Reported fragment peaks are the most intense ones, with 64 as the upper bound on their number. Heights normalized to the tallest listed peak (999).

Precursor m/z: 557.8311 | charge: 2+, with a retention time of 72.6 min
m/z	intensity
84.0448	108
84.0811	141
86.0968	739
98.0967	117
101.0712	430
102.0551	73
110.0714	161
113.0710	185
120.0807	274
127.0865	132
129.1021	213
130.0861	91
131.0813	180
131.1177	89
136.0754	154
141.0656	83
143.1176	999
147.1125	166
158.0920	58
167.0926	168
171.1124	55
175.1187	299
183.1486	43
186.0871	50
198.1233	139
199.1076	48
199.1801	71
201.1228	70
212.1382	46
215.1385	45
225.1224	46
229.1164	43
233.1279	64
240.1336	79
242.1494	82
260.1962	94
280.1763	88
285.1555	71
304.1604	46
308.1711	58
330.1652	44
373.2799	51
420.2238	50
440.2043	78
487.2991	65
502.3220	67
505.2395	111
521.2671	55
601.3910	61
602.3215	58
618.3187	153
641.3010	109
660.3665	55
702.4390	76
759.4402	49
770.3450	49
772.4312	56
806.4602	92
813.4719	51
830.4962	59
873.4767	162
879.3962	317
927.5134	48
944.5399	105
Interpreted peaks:
immonium E-H2O	84.04
immonium K-NH3	84.08
immonium L/I	86.10
immonium Q	101.07
immonium E	102.06
y1-H2O	129.10
y1-NH3	130.09
a1	143.12
y1	147.11
b1	171.11
y2	260.20
b2	285.16
internal-TVE	330.17
y3	373.28
y4	502.32
y5	601.39
y6	702.44
y7-NH3	813.47
y7	830.50
y8-NH3	927.51
y8	944.54
Match: (+57.02)-INQTVEILK
Confidence: very likely, 85%
Competing matches: another sequence or form [long shot, 15%]
Modified residues: carbamidomethylation on the N-terminus; Formula: C49H87N13O16

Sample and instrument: Species sampled: Mus musculus. The sample: genotype: wild type. Digestion protease: trypsin. Acquisition details: instrument Q Exactive Plus, fragmentation HCD.